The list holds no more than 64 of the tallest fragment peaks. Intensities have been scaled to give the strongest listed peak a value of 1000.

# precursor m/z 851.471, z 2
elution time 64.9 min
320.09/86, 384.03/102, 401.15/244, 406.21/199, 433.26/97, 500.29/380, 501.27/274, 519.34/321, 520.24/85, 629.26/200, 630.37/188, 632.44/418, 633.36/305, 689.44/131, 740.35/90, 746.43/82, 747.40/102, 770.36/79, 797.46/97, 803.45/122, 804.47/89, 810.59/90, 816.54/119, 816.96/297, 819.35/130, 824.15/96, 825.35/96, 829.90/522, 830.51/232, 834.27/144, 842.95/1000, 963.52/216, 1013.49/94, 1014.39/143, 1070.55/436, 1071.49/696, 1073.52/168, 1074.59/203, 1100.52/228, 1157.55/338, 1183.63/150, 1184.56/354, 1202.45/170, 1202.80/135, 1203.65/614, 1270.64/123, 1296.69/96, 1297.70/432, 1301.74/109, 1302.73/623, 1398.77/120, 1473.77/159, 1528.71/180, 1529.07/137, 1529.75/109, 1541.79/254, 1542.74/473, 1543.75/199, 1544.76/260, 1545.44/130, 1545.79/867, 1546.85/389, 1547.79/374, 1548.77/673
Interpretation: (tmtpro)-TLLGGTPEEVPER [0.99]
Monoisotopic mass: 1700.9270 Da; Share of listed intensity explained: 30%; Bond coverage: 9 of 12; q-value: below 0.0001
Peak assignments:
401.15	y3
500.29	y4
629.26	y5
1013.49	y9
1070.55	y10
1183.63	y11
1296.69	y12
406.21	b1
519.34	b2
632.44	b3
689.44	b4
746.43	b5
1073.52	b8
1202.80	b9
1301.74	b10
1398.77	b11
740.35	y6-18
1184.56	b9-18
842.95	precursor-18^2
520.24	b2 M+1

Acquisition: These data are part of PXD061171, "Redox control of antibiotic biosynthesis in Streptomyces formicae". Derived from Streptomyces formicae. Sample conditions: material: whole-cell biomass; medium: SFM agar; time: 5 days growth. Peptides were produced with trypsin as the protease. MS instrument: Orbitrap Eclipse | fragmentation: CID. Expect fragment mass errors of up to 0.5 m/z.